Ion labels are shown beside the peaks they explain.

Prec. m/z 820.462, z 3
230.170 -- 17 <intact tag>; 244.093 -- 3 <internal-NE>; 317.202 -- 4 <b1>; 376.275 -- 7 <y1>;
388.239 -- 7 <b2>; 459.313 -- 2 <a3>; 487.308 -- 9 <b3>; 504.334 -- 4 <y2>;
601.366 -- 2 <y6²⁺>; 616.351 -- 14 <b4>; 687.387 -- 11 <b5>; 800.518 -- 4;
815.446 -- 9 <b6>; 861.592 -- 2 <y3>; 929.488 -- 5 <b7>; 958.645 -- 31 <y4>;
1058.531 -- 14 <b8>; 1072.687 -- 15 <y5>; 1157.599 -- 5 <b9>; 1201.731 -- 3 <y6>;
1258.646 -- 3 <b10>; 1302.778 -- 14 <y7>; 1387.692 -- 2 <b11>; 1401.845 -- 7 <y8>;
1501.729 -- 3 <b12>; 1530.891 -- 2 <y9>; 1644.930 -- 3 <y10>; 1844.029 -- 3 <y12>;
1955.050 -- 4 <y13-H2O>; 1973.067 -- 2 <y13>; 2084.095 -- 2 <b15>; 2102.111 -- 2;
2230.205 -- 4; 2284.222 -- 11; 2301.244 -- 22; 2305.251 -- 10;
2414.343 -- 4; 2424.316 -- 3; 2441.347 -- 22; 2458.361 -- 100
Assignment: [TMT6plex]-SAVEAQNEVTENPK[TMT6plex]QK[TMT6plex]
Est. probability: 99%
Modifications: a TMT 6/10/11-plex tag on the N-terminus, a TMT 6/10/11-plex tag on K14 and a TMT 6/10/11-plex tag on K16
Theoretical neutral mass: 2458.3636 Da
Share of listed intensity explained: 53%
Bond coverage: 15 of 15
Source protein: Leucine-rich repeat flightless-interacting protein 1 (LRRFIP1, Q32MZ4)
Position in protein: 618-633
Protein's organism: Homo sapiens
Neutral mass: 2458.364 Da

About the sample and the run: Derived from Homo sapiens. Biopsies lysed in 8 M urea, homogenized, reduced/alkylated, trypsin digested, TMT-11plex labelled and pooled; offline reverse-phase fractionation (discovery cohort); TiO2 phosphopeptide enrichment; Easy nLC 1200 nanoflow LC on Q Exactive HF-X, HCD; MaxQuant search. Sample conditions: material: esophageal biopsy; multiplexed: Barrett's esophagus, paired adjacent normal and non-Barrett's control biopsies. Enzymatic digestion was performed using trypsin. Analysis was carried out on Q Exactive HF-X. Processing: isotope clusters collapsed and converted to charge 1; other peaks left as measured.